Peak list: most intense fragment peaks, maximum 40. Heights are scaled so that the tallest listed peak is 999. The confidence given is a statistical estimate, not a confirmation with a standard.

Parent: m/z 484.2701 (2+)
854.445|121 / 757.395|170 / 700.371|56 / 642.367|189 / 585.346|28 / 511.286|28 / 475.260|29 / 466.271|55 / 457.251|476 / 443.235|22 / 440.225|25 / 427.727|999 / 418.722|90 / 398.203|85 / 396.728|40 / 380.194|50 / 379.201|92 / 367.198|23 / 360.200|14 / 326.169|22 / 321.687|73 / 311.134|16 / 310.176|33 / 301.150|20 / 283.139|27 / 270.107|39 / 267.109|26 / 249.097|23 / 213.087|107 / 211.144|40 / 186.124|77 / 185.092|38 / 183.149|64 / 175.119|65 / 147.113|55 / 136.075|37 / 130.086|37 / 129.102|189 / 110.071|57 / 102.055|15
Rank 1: IPDGKPANR [confident]
Modified residues: none
Precursor error: +1.0 ppm
Intensity explained: 80%
Bond coverage: 7 of 8
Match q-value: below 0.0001
Source protein: inorganic diphosphatase (AXG93_2210s1200, A0A176VZA4)
Protein positions: 701-709
Residues the ladder does not order: A7-N8
Interpreted peaks: 175.119 (y1+), 360.200 (y3+), 457.251 (y4+), 585.346 (y5+), 642.367 (y6+), 321.687 (y6++), 757.395 (y7+), 379.201 (y7++), 854.445 (y8+), 427.727 (y8++), 211.144 (b2+), 326.169 (b3+), 511.286 (b5+), 440.225 (y4-NH3+), 418.722 (y8-H2O++), 183.149 (a2+), 475.260 (prec-H2O++), 185.092 (int(PD-CO)), 186.124 (int(GK)), 213.087 (int(PD)), 270.107 (int(PDG)), 283.139 (int(PAN)), 301.150 (int(DGK)), 398.203 (int(PDGK))

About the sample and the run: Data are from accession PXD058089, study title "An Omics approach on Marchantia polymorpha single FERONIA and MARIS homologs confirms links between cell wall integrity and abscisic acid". The sample was prepared from Marchantia polymorpha. Recorded for this sample: run type: fraction series; material: thallus with rhizoids; pooled conditions: Tak-1, Tak-2, Mpfer-1, Mpmri-1; extract: strong cation exchange fractionation; fraction: SCX fraction 8. The digestion used trypsin. Instrument: Q Exactive Plus; fragmentation: HCD.